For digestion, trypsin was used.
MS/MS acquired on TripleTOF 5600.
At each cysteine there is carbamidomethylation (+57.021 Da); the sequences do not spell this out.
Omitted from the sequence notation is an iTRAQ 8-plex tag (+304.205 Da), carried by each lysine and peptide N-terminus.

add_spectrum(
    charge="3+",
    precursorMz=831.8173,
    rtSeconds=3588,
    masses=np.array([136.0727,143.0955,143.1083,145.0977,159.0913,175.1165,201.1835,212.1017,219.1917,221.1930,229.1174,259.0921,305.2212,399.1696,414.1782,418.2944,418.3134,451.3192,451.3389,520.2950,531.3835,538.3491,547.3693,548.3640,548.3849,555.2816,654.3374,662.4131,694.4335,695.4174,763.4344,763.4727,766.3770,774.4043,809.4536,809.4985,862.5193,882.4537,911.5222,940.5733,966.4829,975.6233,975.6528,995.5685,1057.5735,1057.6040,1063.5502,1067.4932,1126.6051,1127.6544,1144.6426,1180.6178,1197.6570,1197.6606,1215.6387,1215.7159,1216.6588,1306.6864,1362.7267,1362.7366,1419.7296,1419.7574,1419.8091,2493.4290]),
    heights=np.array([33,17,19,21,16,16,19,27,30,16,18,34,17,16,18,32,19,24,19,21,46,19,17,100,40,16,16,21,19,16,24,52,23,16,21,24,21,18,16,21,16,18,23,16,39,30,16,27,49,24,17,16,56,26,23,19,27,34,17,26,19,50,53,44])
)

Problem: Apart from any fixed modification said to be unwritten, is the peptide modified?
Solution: Nope.

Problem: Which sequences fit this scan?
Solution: LLYDTFSAFGVIVTNPK (99%)

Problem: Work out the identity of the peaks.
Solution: b1 418.2944 | y1 451.3192 | b2 531.3835 | y2 548.3640 | y3 662.4131 | b3 694.4335 | y4 763.4727 | y5 862.5193 | y6 975.6233 | b6 1057.5735 | b7-H2O 1126.6051 | b8-H2O 1197.6570 | b8 1215.6387 | b9 1362.7267 | b10 1419.7574 | y11-NH3 1419.8091 | precursor 2493.4290

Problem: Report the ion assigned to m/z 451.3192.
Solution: m/z 451.3192 is assigned as y1, that is, the last residue (K), charge 1+.